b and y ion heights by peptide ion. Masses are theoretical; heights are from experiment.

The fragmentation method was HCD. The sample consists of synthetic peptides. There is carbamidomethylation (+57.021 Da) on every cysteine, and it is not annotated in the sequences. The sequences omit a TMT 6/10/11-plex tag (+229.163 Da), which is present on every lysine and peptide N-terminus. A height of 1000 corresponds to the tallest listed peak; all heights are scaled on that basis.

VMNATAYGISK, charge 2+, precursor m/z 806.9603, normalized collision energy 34
pic 329.239 / 1000 [b1],
pic 463.308 / 684 [y2],
pic 633.413 / 579 [y4],
pic 460.279 / 474 [b2],
pic 796.477 / 474 [y5],
pic 376.276 / 421 [y1],
pic 574.322 / 421 [b3],
pic 817.444 / 421 [b6],
pic 645.359 / 368 [b4],
pic 746.407 / 368 [b5],
pic 1284.682 / 368 [y10],
pic 867.514 / 316 [y6],
pic 968.561 / 263 [y7],
pic 980.507 / 211 [b7],
pic 1037.529 / 211 [b8],
pic 1039.599 / 158 [y8],
pic 1150.613 / 158 [b9],
pic 1153.641 / 158 [y9],
pic 576.392 / 105 [y3],
pic 1237.645 / 53 [b10]

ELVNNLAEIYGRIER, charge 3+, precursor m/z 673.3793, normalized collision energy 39
pic 175.119 / 1000 [y1],
pic 799.451 / 940 [b5],
pic 685.408 / 700 [b4],
pic 472.297 / 610 [b2],
pic 571.365 / 550 [b3],
pic 453.761 / 520 [y7^2+],
pic 359.213 / 430 [b1],
pic 922.509 / 270 [b14^2+],
pic 830.462 / 250 [y14^2+],
pic 667.365 / 210 [y11^2+],
pic 773.920 / 150 [y13^2+],
pic 724.386 / 140 [y12^2+],
pic 801.446 / 140 [b12^2+],
pic 417.246 / 130 [y3],
pic 793.432 / 130 [y6],
pic 1112.615 / 130 [b8],
pic 912.535 / 120 [b6],
pic 553.801 / 90 [y9^2+],
pic 610.343 / 90 [y10^2+],
pic 983.572 / 90 [b7],
pic 397.219 / 80 [y6^2+],
pic 630.368 / 80 [y5],
pic 304.162 / 70 [y2],
pic 906.516 / 70 [y7],
pic 518.283 / 60 [y8^2+],
pic 1035.558 / 60 [y8],
pic 1106.595 / 60 [y9],
pic 315.688 / 50 [y5^2+],
pic 857.988 / 50 [b13^2+],
pic 287.177 / 30 [y4^2+],
pic 1219.679 / 20 [y10]

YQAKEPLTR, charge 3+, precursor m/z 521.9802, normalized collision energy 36
pic 522.324 / 1000 [y7^2+],
pic 539.818 / 150 [b5^2+],
pic 175.119 / 90 [y1],
pic 486.303 / 80 [y4],
pic 644.887 / 50 [b7^2+],
pic 695.411 / 50 [b8^2+],
pic 475.297 / 40 [b4^2+],
pic 521.292 / 40 [b2],
pic 586.353 / 30 [y8^2+],
pic 393.234 / 20 [b1],
pic 588.345 / 20 [b6^2+]

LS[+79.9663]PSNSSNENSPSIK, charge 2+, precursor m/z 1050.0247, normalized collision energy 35
pic 376.276 / 1000 [y1],
pic 673.445 / 640 [y4],
pic 343.254 / 310 [b1],
pic 760.477 / 230 [y5],
pic 489.360 / 150 [y2],
pic 874.520 / 150 [y6],
pic 1589.797 / 150 [y13],
pic 510.253 / 120 [b2],
pic 1204.637 / 70 [y9],
pic 1003.562 / 60 [y7],
pic 1291.669 / 60 [y10],
pic 576.392 / 50 [y3],
pic 1117.605 / 50 [y8],
pic 1405.712 / 30 [y11],
pic 808.380 / 20 [b5]